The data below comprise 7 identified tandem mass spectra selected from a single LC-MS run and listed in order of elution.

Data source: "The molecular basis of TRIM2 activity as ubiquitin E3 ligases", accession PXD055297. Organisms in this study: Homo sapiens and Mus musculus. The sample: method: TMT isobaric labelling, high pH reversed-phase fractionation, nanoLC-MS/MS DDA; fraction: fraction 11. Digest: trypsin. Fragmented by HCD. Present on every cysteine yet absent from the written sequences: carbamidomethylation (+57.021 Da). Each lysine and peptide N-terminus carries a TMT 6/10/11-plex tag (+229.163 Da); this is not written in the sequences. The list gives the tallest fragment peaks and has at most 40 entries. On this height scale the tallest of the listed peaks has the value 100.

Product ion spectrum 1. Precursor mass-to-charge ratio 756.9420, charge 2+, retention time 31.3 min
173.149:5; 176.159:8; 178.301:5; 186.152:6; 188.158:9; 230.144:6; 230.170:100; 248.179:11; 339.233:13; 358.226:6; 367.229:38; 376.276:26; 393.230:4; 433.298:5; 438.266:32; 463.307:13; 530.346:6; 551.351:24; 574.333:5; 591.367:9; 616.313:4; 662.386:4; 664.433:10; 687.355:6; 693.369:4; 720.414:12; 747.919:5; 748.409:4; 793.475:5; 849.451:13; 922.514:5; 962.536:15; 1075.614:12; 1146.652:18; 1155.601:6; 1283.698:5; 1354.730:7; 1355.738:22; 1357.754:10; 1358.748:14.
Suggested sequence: HALLEEQSK
Posterior probability: 0.99
Peak assignments: 376.276 is y1, 463.307 is y2, 591.367 is y3, 720.414 is y4, 849.451 is y5, 962.536 is y6, 1075.614 is y7, 1146.652 is y8, 367.229 is b1, 438.266 is b2, 551.351 is b3, 664.433 is b4, 793.475 is b5, 922.514 is b6, 339.233 is a1, 230.170 is cleaved tag

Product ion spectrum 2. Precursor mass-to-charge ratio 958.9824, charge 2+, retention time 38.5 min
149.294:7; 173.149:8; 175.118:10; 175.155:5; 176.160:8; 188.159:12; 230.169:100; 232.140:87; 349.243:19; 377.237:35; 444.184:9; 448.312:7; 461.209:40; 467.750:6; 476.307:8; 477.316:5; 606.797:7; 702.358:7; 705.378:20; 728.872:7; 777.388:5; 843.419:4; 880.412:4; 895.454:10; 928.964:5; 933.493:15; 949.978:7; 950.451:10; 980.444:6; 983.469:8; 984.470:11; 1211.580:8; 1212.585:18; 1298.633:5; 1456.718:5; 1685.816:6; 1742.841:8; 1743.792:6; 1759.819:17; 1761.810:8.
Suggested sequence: FVNDYDKDNDGR at M+1
Posterior probability: 0.99
Peak assignments: 175.118 is y1, 232.140 is y2, 461.209 is y4, 933.493 is y6, 1211.580 is y8, 377.237 is b1, 476.307 is b2, 705.378 is b4, 983.469 is b6, 444.184 is y4-NH3, 349.243 is a1, 448.312 is a2, 702.358 is int(DKDN), 230.169 is cleaved tag, 984.470 is b6 13C, 1212.585 is y8 13C

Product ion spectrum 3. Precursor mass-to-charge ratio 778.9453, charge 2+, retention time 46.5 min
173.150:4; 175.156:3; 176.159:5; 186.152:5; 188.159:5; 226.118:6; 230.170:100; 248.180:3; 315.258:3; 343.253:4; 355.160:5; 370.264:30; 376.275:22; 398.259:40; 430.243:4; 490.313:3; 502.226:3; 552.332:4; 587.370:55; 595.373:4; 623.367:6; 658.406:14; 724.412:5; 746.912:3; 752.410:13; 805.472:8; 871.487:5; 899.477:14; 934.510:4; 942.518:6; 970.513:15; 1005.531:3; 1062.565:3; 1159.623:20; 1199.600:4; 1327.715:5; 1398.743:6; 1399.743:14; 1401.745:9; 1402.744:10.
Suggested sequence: PAPGAEFAPNK
Posterior probability: 0.99
Peak assignments: 376.275 is y1, 490.313 is y2, 587.370 is y3, 658.406 is y4, 805.472 is y5, 934.510 is y6, 1062.565 is y8, 1159.623 is y9, 398.259 is b2, 552.332 is b4, 623.367 is b5, 752.410 is b6, 899.477 is b7, 970.513 is b8, 370.264 is a2, 595.373 is a5, 724.412 is a6, 871.487 is a7, 942.518 is a8, 226.118 is int(APG), 355.160 is int(PGAE), 502.226 is int(PGAEF), 230.170 is cleaved tag

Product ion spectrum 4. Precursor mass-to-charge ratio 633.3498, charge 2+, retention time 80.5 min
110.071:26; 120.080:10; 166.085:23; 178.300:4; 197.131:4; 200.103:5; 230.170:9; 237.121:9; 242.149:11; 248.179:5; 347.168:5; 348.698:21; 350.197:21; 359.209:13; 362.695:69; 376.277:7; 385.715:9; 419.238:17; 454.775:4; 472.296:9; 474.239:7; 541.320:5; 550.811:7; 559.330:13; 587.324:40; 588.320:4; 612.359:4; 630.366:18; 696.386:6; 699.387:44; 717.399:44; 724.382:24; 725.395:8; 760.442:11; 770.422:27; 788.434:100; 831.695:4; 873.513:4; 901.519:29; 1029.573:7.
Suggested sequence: ELSASALQAF
Posterior probability: 0.99
Peak assignments: 166.085 is y1, 237.121 is y2, 359.209 is b1, 472.296 is b2, 559.330 is b3, 630.366 is b4, 717.399 is b5, 788.434 is b6, 901.519 is b7, 1029.573 is b8, 347.168 is y3-H2O, 541.320 is b3-H2O, 612.359 is b4-H2O, 699.387 is b5-H2O, 770.422 is b6-H2O, 760.442 is a6, 200.103 is int(QA), 242.149 is int(LQ), 120.080 is imm(F), 230.170 is cleaved tag

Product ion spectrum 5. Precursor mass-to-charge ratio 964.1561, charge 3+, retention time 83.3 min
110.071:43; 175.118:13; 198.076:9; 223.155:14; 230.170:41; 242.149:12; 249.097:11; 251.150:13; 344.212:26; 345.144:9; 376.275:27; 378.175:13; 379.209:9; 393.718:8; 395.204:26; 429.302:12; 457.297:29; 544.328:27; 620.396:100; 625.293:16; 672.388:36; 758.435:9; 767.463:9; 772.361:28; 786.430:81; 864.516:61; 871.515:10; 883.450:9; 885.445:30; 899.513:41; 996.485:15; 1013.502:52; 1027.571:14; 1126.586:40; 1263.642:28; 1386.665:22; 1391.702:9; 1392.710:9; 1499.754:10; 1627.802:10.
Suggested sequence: NLSQNIQEDDLQHLQLFTEYGR
Posterior probability: 0.99
Peak assignments: 175.118 is y1, 395.204 is y3, 625.293 is y5, 772.361 is y6, 885.445 is y7, 1013.502 is y8, 1126.586 is y9, 1263.642 is y10, 1391.702 is y11, 344.212 is b1, 457.297 is b2, 544.328 is b3, 672.388 is b4, 786.430 is b5, 899.513 is b6, 1027.571 is b7, 1386.665 is b10, 1499.754 is b11, 1627.802 is b12, 378.175 is y3-NH3, 429.302 is a2, 758.435 is a5, 871.515 is a6, 223.155 is int(HL-CO), 242.149 is int(IQ), 251.150 is int(HL), 379.209 is int(LQH), 110.071 is imm(H), 230.170 is cleaved tag, 1392.710 is y11 13C

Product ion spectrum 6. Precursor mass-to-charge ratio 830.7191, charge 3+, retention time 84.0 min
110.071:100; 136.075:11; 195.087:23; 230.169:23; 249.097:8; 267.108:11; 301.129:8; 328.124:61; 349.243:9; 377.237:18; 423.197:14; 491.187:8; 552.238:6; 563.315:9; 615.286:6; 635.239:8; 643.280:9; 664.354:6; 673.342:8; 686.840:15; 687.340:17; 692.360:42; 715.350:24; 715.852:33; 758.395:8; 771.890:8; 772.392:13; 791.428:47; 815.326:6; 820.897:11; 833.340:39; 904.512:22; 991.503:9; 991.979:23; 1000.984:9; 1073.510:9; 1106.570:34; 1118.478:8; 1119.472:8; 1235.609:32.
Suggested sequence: FWEVISDEHGIDPTGSYHGD
Posterior probability: 0.99
Peak assignments: 328.124 is y3, 491.187 is y4, 635.239 is y6, 833.340 is y8, 1118.478 is y11, 643.280 is y18+++, 377.237 is b1, 563.315 is b2, 692.360 is b3, 791.428 is b4, 904.512 is b5, 1106.570 is b7, 1235.609 is b8, 686.840 is b9++, 715.350 is b10++, 771.890 is b11++, 815.326 is y8-H2O, 349.243 is a1, 195.087 is int(HG), 249.097 is int(EH-H2O), 267.108 is int(EH), 301.129 is int(YH), 423.197 is int(HGID), 110.071 is imm(H), 136.075 is imm(Y), 230.169 is cleaved tag, 687.340 is b9++ 13C, 715.852 is b10++ 13C, 772.392 is b11++ 13C, 1119.472 is y11 13C

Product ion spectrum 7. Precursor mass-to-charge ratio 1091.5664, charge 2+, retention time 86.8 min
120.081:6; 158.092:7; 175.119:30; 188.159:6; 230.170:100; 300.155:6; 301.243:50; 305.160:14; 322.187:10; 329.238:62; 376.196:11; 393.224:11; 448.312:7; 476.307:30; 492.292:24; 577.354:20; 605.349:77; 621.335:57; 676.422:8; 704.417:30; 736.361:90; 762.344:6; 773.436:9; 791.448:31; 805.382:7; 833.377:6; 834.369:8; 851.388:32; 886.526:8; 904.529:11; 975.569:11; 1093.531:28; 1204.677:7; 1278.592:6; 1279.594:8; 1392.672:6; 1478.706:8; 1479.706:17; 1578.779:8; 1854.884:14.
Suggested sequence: VFEVSLADLQN[Deamidated]DEVAFR
Posterior probability: 0.98
Peak assignments: 175.119 is y1, 322.187 is y2, 393.224 is y3, 492.292 is y4, 621.335 is y5, 736.361 is y6, 851.388 is y7, 1278.592 is y11, 1478.706 is y13, 329.238 is b1, 476.307 is b2, 605.349 is b3, 704.417 is b4, 791.448 is b5, 904.529 is b6, 975.569 is b7, 158.092 is y1-NH3, 305.160 is y2-NH3, 376.196 is y3-NH3, 833.377 is y7-H2O, 834.369 is y7-NH3, 773.436 is b5-H2O, 886.526 is b6-H2O, 301.243 is a1, 448.312 is a2, 577.354 is a3, 676.422 is a4, 300.155 is int(LAD), 120.081 is imm(F), 230.170 is cleaved tag, 1279.594 is y11 13C